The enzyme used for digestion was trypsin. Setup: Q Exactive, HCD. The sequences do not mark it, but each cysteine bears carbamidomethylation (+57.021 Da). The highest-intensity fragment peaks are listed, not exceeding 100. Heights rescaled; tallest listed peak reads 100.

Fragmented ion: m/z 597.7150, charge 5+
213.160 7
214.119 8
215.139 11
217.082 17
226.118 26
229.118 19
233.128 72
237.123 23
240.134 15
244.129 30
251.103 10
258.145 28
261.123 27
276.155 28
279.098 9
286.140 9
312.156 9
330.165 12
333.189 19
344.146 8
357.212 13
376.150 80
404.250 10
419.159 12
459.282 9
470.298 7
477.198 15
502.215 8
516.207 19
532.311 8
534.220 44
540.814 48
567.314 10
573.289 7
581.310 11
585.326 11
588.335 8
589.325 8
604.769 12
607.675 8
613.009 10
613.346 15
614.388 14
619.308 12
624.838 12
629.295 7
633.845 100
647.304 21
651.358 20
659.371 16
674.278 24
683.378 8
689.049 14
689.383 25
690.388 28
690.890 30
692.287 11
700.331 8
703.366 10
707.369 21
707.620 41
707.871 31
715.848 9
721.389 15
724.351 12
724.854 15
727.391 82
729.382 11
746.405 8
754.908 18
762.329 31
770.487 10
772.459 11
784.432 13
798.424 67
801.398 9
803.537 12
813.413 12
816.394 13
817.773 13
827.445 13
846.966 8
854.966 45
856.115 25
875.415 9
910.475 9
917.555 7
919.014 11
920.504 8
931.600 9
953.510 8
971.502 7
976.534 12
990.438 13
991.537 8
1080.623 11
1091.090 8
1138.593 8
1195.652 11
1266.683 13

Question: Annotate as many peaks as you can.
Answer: {"276.155": "y2", "404.250": "y3", "614.388": "y5", "770.487": "y6", "917.555": "y7", "459.282": "y7^2", "1080.623": "y8", "540.814": "y8^2", "1195.652": "y9", "1266.683": "y10", "633.845": "y10^2", "690.388": "y11^2", "754.908": "y12^2", "798.424": "y13^2", "854.966": "y14^2", "919.014": "y15^2", "613.009": "y15^3", "976.534": "y16^2", "651.358": "y16^3", "689.049": "y17^3", "727.391": "y18^3", "817.773": "y21^3", "856.115": "y22^3", "910.475": "y23^3", "534.220": "b5", "692.287": "b7", "258.145": "y2-H2O", "589.325": "y9-H2O^2", "624.838": "y10-H2O^2", "516.207": "b5-H2O", "674.278": "b7-H2O", "217.082": "int. DT", "229.118": "int. LD", "233.128": "int. PY-CO", "244.129": "int. DK", "251.103": "int. YD-CO", "261.123": "int. PY", "279.098": "int. YD", "286.140": "int. GLD", "312.156": "int. LSE-H2O", "330.165": "int. LSE", "344.146": "int. DLD", "357.212": "int. LDK", "376.150": "int. PYD", "470.298": "int. LDKL", "477.198": "int. TPYD", "647.304": "int. PYDTGL", "613.346": "y15^3 iso1", "689.383": "y17^3 iso1", "690.890": "y11^2 iso1"}

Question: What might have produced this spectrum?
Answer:
* GTPYDTGLDLDKLSEIADYFRPLKEK - confident, 99%

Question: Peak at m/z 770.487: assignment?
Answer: The identity of the m/z 770.487 peak is y6: the last 6 residues (RPLKEK), charge 1+.

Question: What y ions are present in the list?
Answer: y2, y3, y5, y6, y7, y8, y9, y10, y11, y12, y13, y14, y15, y16, y17, y18, y21, y22 and y23.

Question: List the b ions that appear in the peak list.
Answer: b5 and b7.